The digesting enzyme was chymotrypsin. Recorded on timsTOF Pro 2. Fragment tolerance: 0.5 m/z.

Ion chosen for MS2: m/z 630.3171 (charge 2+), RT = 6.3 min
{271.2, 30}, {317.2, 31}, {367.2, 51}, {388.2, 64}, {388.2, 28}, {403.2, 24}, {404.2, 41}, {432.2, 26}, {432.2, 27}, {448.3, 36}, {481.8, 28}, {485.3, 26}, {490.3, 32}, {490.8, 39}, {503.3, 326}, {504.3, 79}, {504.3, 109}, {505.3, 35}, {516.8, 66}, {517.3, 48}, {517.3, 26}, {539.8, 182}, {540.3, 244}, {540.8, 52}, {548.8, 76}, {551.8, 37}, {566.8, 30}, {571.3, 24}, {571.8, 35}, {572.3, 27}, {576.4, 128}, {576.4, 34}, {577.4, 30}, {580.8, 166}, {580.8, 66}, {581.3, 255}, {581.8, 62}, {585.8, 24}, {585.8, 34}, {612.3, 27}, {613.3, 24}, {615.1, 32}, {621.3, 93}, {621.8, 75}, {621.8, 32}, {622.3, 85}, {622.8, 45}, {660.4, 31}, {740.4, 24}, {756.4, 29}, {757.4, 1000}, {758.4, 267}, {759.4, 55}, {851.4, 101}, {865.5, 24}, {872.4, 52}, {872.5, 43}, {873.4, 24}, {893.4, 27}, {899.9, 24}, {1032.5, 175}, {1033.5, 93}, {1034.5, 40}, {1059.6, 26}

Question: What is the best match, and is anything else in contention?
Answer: {"VKC(cam)DPRHGKY": "99%"}

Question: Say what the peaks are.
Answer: 367.2 y(3); 388.2 b(3); 485.3 b(4)-18; 503.3 b(4); 504.3 y(4); 505.3 y(4) isotope; 516.8 y(8)^2+; 539.8 b(9)^2+; 580.8 y(9)^2+; 621.3 p-18^2+; 660.4 y(5); 740.4 y(6)-17; 756.4 b(6); 757.4 y(6); 758.4 y(6) isotope; 865.5 a(7); 872.4 y(7); 893.4 b(7); 1032.5 y(8); 1033.5 y(8) isotope

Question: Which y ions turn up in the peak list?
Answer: y3, y4, y5, y6, y7, y8 and y9.

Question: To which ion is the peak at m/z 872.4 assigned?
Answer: m/z 872.4 is labelled y(7), which refers to the last 7 residues (DPRHGKY), charge 1+.

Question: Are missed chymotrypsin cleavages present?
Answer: No.